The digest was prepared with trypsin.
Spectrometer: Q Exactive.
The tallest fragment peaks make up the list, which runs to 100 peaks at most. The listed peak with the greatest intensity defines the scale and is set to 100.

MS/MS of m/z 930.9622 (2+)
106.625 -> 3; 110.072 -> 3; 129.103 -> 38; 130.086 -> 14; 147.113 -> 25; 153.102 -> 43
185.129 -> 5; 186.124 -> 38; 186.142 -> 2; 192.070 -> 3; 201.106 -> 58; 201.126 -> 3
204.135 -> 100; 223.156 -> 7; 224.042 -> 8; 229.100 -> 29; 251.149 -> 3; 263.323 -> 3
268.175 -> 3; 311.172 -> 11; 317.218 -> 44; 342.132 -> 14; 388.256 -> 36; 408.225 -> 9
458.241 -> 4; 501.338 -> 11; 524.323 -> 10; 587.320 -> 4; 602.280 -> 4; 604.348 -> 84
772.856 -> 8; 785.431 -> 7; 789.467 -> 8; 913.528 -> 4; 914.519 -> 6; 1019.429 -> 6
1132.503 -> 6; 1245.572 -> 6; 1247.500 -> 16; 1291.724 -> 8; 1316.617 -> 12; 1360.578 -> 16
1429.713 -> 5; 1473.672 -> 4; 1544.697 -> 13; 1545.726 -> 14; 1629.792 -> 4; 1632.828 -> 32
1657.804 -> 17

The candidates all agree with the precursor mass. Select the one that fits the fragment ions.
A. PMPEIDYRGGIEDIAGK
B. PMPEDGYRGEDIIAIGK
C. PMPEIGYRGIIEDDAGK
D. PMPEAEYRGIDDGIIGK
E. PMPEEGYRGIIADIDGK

B; PMPEDGYRGEDIIAIGK.

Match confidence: firm
What each peak is:
204.135 y2
201.106 a2
317.218 y3
129.103 y1-H2O
186.124 y2-H2O
388.256 y4
1632.828 y15
229.100 b2
147.113 y1
1657.804 b15
1360.578 b12
1247.500 b11
130.086 y1-NH3
342.132 int(PED)
1544.697 b14
501.338 y5
772.856 b14²⁺
185.129 int(IA)
1629.792 a15
1473.672 b13